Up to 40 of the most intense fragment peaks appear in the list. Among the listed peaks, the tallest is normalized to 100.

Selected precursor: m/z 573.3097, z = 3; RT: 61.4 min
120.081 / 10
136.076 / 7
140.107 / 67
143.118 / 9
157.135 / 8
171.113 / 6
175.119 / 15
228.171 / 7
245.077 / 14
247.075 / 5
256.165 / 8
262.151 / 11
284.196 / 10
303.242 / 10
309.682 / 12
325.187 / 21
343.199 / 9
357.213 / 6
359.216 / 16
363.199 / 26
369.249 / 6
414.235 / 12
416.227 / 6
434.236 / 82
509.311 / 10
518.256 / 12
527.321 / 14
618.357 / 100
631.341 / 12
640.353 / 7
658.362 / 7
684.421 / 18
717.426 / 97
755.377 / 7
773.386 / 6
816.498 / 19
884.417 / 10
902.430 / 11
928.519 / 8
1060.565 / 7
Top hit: GTK[Propionyl]ALMDEVVK[Propionyl]ATSR
Estimated confidence: very likely, 85%
Monoisotopic mass: 1716.9080 Da
Precursor mass error: -0.4 ppm
Backbone bonds with an ion: 12 of 14
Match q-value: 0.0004
Protein match: Phosphoglycerate kinase 1 (PGK1, P00558)
Taxon: Homo sapiens
Precursor neutral mass: 1716.907 Da
Ion assignments:
- 175.12: y1
- 262.15: y2
- 363.20: y3
- 434.24: y4
- 618.36: y5
- 309.68: y5++
- 717.43: y6
- 359.22: y6++
- 816.50: y7
- 1060.57: y9
- 343.20: b3
- 414.24: b4
- 527.32: b5
- 658.36: b6
- 773.39: b7
- 902.43: b8
- 416.23: y4-H2O
- 928.52: y8-NH3
- 325.19: b3-H2O
- 509.31: b5-H2O
- 640.35: b6-H2O
- 755.38: b7-H2O
- 884.42: b8-H2O
- 228.17: K[Propionyl]A-CO internal
- 245.08: DE internal
- 247.08: MD internal
- 256.17: K[Propionyl]A internal
- 284.20: VK[Propionyl] internal
- 357.21: TK[Propionyl]A internal
- 369.25: K[Propionyl]AL internal

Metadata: Derived from Homo sapiens. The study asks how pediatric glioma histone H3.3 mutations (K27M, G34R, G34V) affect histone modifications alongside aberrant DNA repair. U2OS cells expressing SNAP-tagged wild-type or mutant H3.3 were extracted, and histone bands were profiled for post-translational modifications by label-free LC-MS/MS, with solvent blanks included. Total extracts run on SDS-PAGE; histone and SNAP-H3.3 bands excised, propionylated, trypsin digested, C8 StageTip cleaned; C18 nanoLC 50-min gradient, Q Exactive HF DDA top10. Conditions of this sample: strain: U2OS; material: cells (histone gel bands from total extract). Protease used: trypsin. The spectra come from Q Exactive HF, and fragmentation was by HCD.